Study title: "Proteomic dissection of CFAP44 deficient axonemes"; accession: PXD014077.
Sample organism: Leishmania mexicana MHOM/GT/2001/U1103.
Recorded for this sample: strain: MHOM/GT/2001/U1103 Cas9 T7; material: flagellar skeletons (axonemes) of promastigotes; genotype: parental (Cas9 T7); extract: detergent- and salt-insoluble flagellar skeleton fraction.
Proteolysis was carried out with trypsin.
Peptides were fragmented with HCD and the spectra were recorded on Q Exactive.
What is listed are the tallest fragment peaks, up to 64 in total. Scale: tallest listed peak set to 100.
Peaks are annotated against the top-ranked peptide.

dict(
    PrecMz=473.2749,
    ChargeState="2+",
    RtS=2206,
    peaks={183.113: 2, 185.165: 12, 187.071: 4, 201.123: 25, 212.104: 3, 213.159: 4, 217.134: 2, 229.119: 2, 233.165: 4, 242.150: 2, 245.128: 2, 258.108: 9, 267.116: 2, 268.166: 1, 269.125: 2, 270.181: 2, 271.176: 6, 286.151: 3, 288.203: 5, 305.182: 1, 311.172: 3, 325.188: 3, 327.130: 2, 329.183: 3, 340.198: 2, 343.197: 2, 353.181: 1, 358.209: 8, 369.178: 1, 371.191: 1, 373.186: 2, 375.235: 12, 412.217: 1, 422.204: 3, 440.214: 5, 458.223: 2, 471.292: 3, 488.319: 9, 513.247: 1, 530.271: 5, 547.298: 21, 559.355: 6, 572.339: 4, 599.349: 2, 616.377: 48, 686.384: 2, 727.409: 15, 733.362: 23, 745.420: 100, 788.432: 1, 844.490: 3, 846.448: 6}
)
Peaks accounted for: y2 (288.203); y3 (375.235); y4 (488.319); y5 (559.355); y6 (616.377); y7 (745.420); y8 (844.490); b2 (201.123); b5 (458.223); y2-NH3 (271.176); y3-NH3 (358.209); y4-NH3 (471.292); y6-NH3 (599.349); y7-H2O (727.409); b2-H2O (183.113); b4-H2O (369.178); b5-H2O (440.214); int(EG) (187.071); int(VE) (229.119); int(GAL) (242.150); int(EGA) (258.108); int(GALS) (329.183); int(EGAL) (371.191)
Sequence: TVEGALSLR [0.99]
Molecular formula: C40H72N12O14
Theoretical neutral mass: 944.5291 Da
Mass error: +6.5 ppm
Bond coverage: 7 of 8
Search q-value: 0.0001
Protein match: Radial spoke head protein 9 homolog (LMXM_32_2500, E9B489)
Location: 208-216
Precursor neutral mass: 944.535 Da
Residues the ladder does not order: L8-R9